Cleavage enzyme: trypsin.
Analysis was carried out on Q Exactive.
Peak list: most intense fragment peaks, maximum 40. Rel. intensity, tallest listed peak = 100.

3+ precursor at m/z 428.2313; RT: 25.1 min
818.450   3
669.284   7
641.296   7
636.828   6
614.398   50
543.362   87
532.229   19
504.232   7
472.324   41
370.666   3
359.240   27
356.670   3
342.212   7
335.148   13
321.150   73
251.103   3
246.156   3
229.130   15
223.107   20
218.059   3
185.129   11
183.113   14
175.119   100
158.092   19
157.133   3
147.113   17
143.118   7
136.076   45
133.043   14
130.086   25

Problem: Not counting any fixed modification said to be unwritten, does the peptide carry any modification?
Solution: Yes, the peptide carries carbamidomethylation on C5.

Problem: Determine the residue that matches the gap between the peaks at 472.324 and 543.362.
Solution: The match is alanine (A): gap 71.038, residue mass 71.037.

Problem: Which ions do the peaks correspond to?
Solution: 133.043 immonium C(cam), 157.133 int(AI-CO), 158.092 y1-NH3, 175.119 y1, 185.129 int(AI), 229.130 y2-NH3, 246.156 y2, 335.148 b6++, 342.212 y3-NH3, 359.240 y3, 370.666 b7++, 472.324 y4, 504.232 a5, 532.229 b5, 543.362 y5, 614.398 y6, 641.296 a6, 669.284 b6

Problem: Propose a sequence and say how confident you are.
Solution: GGRTC[Carbamidomethyl]HAAIIAR
P(correct): 99%
Other candidates: none found

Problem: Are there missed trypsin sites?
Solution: Yes, 1: after R3.

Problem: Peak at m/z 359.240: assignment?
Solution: The signal at m/z 359.240 corresponds to y3, namely the last 3 residues (IAR), charge 1+.